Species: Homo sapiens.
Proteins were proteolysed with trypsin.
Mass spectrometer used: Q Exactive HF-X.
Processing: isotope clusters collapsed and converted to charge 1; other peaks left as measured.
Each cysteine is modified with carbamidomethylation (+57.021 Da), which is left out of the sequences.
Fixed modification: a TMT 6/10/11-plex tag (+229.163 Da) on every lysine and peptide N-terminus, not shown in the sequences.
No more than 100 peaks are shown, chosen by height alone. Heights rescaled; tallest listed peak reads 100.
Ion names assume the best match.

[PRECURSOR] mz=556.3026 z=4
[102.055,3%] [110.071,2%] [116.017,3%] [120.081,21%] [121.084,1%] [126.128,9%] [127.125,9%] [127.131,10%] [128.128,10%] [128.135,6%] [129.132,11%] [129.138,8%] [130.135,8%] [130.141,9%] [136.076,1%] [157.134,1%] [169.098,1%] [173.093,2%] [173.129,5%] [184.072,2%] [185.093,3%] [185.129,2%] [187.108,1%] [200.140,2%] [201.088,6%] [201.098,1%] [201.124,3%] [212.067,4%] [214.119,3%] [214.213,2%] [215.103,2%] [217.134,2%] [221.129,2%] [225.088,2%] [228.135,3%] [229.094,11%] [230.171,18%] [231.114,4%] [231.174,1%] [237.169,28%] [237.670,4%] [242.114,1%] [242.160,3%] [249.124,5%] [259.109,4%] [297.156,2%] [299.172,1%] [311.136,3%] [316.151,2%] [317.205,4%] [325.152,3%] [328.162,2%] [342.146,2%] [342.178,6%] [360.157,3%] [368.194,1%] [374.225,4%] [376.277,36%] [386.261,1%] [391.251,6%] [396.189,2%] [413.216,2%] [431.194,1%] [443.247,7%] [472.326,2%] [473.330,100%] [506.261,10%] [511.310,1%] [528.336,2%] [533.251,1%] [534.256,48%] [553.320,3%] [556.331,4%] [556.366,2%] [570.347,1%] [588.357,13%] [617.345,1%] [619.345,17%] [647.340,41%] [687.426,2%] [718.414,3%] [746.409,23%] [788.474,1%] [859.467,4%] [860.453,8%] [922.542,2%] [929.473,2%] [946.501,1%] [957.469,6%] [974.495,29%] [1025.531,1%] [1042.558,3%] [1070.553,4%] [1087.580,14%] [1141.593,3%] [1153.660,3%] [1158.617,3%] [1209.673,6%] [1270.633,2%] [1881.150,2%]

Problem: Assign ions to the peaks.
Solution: y1 at 376.277; y2 at 473.330; y2²⁺ at 237.169; y3 at 588.357; y4 at 687.426; y5 at 788.474; b1 at 317.205; b2 at 374.225; b3 at 534.256; b4 at 647.340; b5 at 746.409; b6 at 860.453; b7 at 974.495; b8 at 1087.580; b9 at 1158.617; y3-H2O at 570.347; b7-NH3 at 957.469; b8-NH3 at 1070.553; b9-NH3 at 1141.593; b10-NH3 at 1270.633; a3 at 506.261; a4 at 619.345; a5 at 718.414; a7 at 946.501; int LA-CO at 157.134; int AE-CO at 173.093; int TV-CO at 173.129; int LA at 185.129; int VD-CO at 187.108; int NL-CO at 200.140; int AE at 201.088; int NN-CO at 201.098; int TV at 201.124; int VN at 214.119; int VD at 215.103; int FT-CO at 221.129; int NL at 228.135; int NN at 229.094; int FT-H2O at 231.114; int FT at 249.124; int NLA at 299.172; int TVD at 316.151; int VNN at 328.162; int NNL at 342.178; int NNLA at 413.216; E immonium at 102.055; F immonium at 120.081; cleaved tag at 230.171; reporter at 126.128; reporter at 127.125; reporter at 127.131; reporter at 128.128; reporter at 128.135; reporter at 129.132; reporter at 129.138; reporter at 130.135; reporter at 130.141; F immonium isotope at 121.084; cleaved tag isotope at 231.174; y2²⁺ isotope at 237.670

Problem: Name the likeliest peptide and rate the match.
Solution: SGCIVNNLAEFTVDPK [very strong]